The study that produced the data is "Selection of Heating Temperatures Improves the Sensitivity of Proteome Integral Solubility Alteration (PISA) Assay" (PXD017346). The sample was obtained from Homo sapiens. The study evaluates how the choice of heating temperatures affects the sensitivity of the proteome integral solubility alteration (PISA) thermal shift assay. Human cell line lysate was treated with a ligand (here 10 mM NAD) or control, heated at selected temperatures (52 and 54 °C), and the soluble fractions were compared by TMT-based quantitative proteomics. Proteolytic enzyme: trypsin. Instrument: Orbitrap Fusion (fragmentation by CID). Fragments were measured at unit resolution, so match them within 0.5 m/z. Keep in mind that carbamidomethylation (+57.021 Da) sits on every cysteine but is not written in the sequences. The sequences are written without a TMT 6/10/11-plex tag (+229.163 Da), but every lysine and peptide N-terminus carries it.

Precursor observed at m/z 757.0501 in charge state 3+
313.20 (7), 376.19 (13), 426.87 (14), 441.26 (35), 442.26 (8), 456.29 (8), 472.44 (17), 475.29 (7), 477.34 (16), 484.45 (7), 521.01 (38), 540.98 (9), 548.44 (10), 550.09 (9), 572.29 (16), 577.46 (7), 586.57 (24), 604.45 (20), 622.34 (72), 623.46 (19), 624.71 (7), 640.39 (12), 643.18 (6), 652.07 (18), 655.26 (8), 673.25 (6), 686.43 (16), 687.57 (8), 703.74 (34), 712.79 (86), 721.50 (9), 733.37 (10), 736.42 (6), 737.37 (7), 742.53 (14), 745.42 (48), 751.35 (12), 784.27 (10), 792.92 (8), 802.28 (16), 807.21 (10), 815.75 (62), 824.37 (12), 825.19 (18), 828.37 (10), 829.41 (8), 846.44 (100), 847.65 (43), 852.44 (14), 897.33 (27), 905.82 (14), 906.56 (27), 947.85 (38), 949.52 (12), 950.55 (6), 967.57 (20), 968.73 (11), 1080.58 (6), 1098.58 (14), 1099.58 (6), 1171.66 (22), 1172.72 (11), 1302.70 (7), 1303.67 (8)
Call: unidentified
Neutral mass: 2268.128 Da